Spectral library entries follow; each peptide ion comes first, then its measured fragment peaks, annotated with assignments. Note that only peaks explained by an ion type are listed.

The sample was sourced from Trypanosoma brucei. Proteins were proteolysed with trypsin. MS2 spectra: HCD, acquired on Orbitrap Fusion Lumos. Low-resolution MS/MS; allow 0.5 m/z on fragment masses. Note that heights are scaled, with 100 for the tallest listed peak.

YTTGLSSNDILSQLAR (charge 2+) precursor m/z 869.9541
* 175.1 [19] "y1"
* 574.4 [31] "y5"
* 687.4 [34] "y6"
* 800.6 [19] "y7"
* 915.6 [18] "y8"
* 1029.6 [22] "y9"
* 1116.7 [43] "y10"
* 1117.7 [19] "y10 13C"
* 1203.7 [100] "y11"
* 1204.7 [46] "y11 13C"
* 1316.8 [15] "y12"
* 1373.8 [29] "y13"
* 1374.8 [15] "y13 13C"
Match confidence: almost certain, 99%

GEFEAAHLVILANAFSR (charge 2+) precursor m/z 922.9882
* 175.1 [11] "y1"
* 187.1 [13] "b2"
* 334.2 [14] "b3"
* 463.3 [16] "b4"
* 534.3 [14] "b5"
* 605.3 [12] "b6"
* 620.9 [18] "y11(2+)"
* 665.4 [29] "y6"
* 666.4 [12] "y6 13C"
* 714.4 [25] "a7"
* 742.4 [39] "b7"
* 743.3 [16] "b7 13C"
* 778.5 [38] "y7"
* 779.5 [19] "y7 13C"
* 855.5 [38] "b8"
* 856.4 [20] "b8 13C"
* 891.6 [61] "y8"
* 892.6 [35] "y8 13C"
* 914.2 [13] "p-18(2+)"
* 954.5 [24] "b9"
* 955.6 [11] "b9 13C"
* 990.6 [100] "y9"
* 991.7 [57] "y9 13C"
* 1067.6 [13] "b10"
* 1103.7 [80] "y10"
* 1104.7 [49] "y10 13C"
* 1240.8 [59] "y11"
* 1241.8 [46] "y11 13C"
* 1311.8 [31] "y12"
* 1312.8 [23] "y12 13C"
* 1382.9 [17] "y13"
* 1383.9 [14] "y13 13C"
Match confidence: almost certain, 99%